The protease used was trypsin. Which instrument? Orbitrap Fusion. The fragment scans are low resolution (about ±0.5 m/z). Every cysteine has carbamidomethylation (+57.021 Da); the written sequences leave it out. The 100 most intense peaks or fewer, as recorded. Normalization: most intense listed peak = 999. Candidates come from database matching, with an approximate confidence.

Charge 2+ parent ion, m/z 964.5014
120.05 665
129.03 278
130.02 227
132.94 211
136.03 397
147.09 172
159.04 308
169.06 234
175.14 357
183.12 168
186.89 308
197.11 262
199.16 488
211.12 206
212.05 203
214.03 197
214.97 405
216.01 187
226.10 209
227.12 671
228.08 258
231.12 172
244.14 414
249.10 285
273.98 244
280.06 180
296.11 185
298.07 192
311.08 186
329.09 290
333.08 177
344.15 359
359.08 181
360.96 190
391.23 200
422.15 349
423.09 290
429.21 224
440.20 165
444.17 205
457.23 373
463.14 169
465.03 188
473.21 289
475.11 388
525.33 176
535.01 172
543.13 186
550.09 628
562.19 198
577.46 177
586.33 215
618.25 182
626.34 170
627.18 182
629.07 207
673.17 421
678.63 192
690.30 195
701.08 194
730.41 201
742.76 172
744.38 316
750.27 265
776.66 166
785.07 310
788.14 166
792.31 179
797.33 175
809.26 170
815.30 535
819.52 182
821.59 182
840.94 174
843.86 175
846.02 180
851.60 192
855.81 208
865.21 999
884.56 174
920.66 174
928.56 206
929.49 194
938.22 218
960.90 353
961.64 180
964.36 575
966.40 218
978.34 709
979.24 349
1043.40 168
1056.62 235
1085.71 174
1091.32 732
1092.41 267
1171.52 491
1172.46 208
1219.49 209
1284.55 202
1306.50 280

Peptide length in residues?
The peptide has 16 residues.

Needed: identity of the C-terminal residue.
It is arginine (R).

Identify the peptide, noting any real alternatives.
LLFTFSQLLDTVQCSR
Conf.: 99%

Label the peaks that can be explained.
immonium F (120.05), y(1) (175.14), a(2) (199.16), b(2) (227.12), y(3) (422.15), b(4)-H2O (457.23), b(4) (475.11), y(4) (550.09), y(6) (750.27), a(7) (809.26), y(7) (865.21), y(8) (978.34), y(8) 13C (979.24), y(9) (1091.32), y(9) 13C (1092.41), y(10) (1219.49), y(11) (1306.50)

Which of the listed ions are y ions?
y1, y3, y4, y6, y7, y8, y9, y10 and y11.